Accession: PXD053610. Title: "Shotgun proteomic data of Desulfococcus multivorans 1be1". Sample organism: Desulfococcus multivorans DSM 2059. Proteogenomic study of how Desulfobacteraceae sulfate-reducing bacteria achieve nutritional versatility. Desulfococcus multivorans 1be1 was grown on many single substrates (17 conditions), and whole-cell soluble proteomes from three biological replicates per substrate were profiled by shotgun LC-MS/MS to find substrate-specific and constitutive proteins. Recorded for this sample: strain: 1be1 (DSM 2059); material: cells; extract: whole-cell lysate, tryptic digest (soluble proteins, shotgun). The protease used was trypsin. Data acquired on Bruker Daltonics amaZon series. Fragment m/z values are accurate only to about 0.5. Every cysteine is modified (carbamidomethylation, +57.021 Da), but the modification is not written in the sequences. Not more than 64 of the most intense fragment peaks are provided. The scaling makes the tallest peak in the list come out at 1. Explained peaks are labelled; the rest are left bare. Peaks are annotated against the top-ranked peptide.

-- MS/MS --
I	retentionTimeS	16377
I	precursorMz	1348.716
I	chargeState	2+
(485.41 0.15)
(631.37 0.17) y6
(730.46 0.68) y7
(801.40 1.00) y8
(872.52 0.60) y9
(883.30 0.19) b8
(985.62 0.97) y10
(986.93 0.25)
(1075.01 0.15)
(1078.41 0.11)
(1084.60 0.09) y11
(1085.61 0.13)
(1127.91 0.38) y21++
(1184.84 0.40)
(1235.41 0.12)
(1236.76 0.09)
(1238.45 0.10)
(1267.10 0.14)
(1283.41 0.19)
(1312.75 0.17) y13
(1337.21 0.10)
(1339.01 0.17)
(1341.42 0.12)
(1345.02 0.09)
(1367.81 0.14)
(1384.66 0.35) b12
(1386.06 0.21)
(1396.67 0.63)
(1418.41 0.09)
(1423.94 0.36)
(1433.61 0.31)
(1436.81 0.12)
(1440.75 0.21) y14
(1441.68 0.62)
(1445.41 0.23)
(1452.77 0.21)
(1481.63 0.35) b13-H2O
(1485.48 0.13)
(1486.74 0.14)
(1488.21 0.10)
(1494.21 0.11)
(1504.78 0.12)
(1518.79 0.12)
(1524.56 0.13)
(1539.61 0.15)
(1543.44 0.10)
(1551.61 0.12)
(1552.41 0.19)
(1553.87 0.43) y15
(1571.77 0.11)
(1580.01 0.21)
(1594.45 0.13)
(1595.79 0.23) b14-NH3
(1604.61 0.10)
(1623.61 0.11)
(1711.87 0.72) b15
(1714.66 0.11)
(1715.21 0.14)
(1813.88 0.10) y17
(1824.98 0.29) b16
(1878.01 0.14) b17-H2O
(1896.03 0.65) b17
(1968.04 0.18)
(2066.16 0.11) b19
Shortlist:
* EVVDPEDVEMLQDLVLAAVNDALAK (confidence 0.99)
Modifications: none
Chemical formula: C117H194N28O42S
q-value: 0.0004
Protein's organism: Desulfococcus multivorans
Precursor neutral mass: 2695.417 Da
Residues whose order the peaks leave open: E1-D4, P5-V8, E9-M10, D13-L14, N20-K25